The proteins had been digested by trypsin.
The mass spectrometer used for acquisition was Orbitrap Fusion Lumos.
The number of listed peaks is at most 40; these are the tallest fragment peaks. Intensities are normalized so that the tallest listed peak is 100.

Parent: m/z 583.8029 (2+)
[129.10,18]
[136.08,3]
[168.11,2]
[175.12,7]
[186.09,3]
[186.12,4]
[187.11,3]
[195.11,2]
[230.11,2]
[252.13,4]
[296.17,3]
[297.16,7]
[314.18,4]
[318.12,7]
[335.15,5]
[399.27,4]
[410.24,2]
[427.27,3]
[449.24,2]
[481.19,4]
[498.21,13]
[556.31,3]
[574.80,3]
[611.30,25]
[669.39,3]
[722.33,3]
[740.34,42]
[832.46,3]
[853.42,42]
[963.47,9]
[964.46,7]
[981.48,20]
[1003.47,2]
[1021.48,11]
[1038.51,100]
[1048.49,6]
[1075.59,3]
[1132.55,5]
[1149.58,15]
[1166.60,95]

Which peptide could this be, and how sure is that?
KGQLELYC[+57.0215]R
Confidence: near certain

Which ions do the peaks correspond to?
imm(Y) (136.08) | b2-18 (168.11) | y1 (175.12) | int GQ (186.09) | b2 (186.12) | b3-18 (296.17) | b3-17 (297.16) | b3 (314.18) | y2-17 (318.12) | y2 (335.15) | a4 (399.27) | b4-17 (410.24) | b4 (427.27) | y3-17 (481.19) | y3 (498.21) | b5 (556.31) | prec-18^2+ (574.80) | y4 (611.30) | b6 (669.39) | y5-18 (722.33) | y5 (740.34) | b7 (832.46) | y6 (853.42) | y7-18 (963.47) | y7-17 (964.46) | y7 (981.48) | y8-17 (1021.48) | y8 (1038.51) | prec (1166.60)

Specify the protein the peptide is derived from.
Uncharacterized protein (g.33660, A0A1B6GWR2, Cuerna arida), residues 75 to 83; it is shared, with other genes numbering 1.

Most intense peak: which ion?
m/z 1038.51 is identified as y8, representing the last 8 residues (GQLELYCR), charge 1+.